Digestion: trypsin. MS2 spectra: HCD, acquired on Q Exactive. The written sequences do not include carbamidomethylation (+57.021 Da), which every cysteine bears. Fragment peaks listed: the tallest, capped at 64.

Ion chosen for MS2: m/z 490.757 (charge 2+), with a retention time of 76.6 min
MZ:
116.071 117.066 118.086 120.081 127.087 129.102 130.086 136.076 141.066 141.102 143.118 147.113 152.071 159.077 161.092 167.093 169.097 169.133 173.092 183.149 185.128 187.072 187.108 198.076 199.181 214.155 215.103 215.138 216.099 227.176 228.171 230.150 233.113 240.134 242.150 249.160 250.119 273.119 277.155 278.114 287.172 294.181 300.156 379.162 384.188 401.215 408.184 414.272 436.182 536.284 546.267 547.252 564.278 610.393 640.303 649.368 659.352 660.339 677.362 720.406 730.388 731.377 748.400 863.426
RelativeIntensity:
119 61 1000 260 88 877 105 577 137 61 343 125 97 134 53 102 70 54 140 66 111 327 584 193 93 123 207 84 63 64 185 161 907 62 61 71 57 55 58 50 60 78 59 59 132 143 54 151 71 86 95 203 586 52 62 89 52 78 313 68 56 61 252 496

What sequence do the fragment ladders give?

The precursor's neutral mass is 979.499 Da, given m/z 490.757 and charge 2+.

Take a proton (1.007) as the start and read the b series from the N-terminus:
b(n) 287.172: +286.165 = an unassigned stretch
b(n) 401.215: +114.043 = N
b(n) 564.278: +163.063 = Y
b(n) 677.362: +113.084 = L/I
b(n) 748.400: +71.038 = A
b(n) 863.426: +115.026 = D
Gap from the last b ion to MH+ - H2O: 99.07 = V

Reading, N- to C-terminus: [gap 286.165]NYLADV (unresolved stretches are given as masses). L = Leu or Ile.

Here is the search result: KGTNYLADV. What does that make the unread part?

286.165: KGT, 286.164 by calculation
Total: 979.497 Da calculated, 979.499 Da from the precursor.

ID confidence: 99%
Peak labels:
m/z 118.09: y1+
m/z 136.08: imm Y
m/z 141.07: int(GT-H2O)
m/z 159.08: int(GT)
m/z 169.10: b2-NH3+
m/z 185.13: int(LA)
m/z 187.07: int(AD)
m/z 215.10: y2-H2O+
m/z 216.10: int(TN)
m/z 233.11: y2+
m/z 249.16: int(YL-CO)
m/z 250.12: int(NY-CO)
m/z 273.12: int(GTN)
m/z 277.16: int(YL)
m/z 278.11: int(NY)
m/z 287.17: b3+
m/z 300.16: int(LAD)
m/z 379.16: int(TNY)
m/z 384.19: b4-NH3+
m/z 401.22: b4+
m/z 436.18: int(GTNY)
m/z 536.28: a5+
m/z 546.27: b5-H2O+
m/z 547.25: b5-NH3+
m/z 564.28: b5+
m/z 649.37: a6+
m/z 659.35: b6-H2O+
m/z 660.34: b6-NH3+
m/z 677.36: b6+
m/z 720.41: a7+
m/z 730.39: b7-H2O+
m/z 731.38: b7-NH3+
m/z 748.40: b7+
m/z 863.43: b8+